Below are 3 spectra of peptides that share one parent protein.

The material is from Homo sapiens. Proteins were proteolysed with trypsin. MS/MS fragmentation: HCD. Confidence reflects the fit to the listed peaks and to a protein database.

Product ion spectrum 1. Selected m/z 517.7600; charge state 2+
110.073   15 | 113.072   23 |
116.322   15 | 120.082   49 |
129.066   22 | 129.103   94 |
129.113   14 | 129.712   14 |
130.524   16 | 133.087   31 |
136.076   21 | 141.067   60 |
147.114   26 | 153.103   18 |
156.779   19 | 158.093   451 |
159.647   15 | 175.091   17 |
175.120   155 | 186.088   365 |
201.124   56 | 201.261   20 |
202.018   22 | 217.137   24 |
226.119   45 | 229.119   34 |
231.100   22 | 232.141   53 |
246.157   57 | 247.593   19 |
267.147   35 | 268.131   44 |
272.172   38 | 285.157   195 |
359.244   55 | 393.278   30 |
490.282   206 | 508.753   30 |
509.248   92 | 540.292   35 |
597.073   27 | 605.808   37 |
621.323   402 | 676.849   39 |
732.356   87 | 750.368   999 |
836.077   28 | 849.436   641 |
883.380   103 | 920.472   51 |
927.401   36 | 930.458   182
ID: NAVEMMIAR
Assignment confidence: 90%
Fragment matches: 129.113 -> imm(R) | 158.093 -> a2 | 175.120 -> y1 | 186.088 -> b2 | 201.124 -> int. VE-CO | 229.119 -> int. VE | 246.157 -> y2 | 267.147 -> b3-H2O | 268.131 -> b3-NH3 | 285.157 -> b3 | 359.244 -> y3 | 490.282 -> y4 | 508.753 -> p-H2O++ | 509.248 -> p-NH3++ | 621.323 -> y5 | 732.356 -> y6-H2O | 750.368 -> y6 | 849.436 -> y7 | 920.472 -> y8

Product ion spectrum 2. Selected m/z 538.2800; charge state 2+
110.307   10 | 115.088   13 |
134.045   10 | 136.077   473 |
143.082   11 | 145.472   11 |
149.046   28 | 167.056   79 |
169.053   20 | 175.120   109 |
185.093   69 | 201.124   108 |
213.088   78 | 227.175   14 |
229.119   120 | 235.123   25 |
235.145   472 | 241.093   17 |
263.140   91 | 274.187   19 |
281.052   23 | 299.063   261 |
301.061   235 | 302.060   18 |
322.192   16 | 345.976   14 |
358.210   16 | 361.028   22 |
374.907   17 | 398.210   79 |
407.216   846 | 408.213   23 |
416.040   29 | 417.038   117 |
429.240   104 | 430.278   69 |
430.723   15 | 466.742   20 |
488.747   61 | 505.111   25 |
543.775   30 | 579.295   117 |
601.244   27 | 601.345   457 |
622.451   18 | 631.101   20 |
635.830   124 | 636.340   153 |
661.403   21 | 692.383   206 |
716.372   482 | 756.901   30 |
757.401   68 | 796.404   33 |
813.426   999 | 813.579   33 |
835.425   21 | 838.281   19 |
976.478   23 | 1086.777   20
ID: VYPDGNGVVR
Assignment confidence: 90%
Fragment matches: 136.077 -> imm(Y) | 175.120 -> y1 | 185.093 -> int. PD-CO | 213.088 -> int. PD | 235.145 -> a2 | 263.140 -> b2 | 274.187 -> y2 | 398.210 -> y8-H2O++ | 407.216 -> y8++ | 430.278 -> y4 | 488.747 -> y9++ | 601.345 -> y6 | 716.372 -> y7 | 796.404 -> y8-NH3 | 813.426 -> y8

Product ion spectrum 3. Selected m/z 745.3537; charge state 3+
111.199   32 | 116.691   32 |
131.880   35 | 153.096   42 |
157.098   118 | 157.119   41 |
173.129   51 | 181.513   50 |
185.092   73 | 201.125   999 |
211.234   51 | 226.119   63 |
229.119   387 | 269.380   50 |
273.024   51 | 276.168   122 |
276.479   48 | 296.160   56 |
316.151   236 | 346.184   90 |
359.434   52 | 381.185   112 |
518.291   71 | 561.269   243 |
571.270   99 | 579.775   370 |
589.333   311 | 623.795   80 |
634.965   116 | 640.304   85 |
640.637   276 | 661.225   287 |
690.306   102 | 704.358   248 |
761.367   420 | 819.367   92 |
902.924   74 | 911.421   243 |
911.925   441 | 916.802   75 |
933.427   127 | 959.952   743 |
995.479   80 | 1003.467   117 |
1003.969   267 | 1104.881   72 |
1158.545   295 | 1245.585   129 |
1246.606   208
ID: DLSPPDNHLSPQNDDALETR
Assignment confidence: 99%
Fragment matches: 157.098 -> int. SP-CO | 185.092 -> int. SP | 201.125 -> a2 | 226.119 -> int. PQ | 229.119 -> b2 | 276.168 -> y2 | 316.151 -> b3 | 518.291 -> y4 | 579.775 -> y10++ | 589.333 -> y5 | 640.304 -> y17+++ | 704.358 -> y6 | 911.421 -> y16++ | 911.925 -> y16++ isotope | 933.427 -> y8 | 959.952 -> y17++ | 1003.467 -> y18++ | 1003.969 -> y18++ isotope | 1158.545 -> y10 | 1245.585 -> y11

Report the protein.
E3 ubiquitin-protein ligase TRIM37 (TRIM37, O94972).

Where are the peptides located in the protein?
NAVEMMIAR (184-192), VYPDGNGVVR (312-321), DLSPPDNHLSPQNDDALETR (452-471).

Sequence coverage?
covered=39; length=964 residues; coverage=4%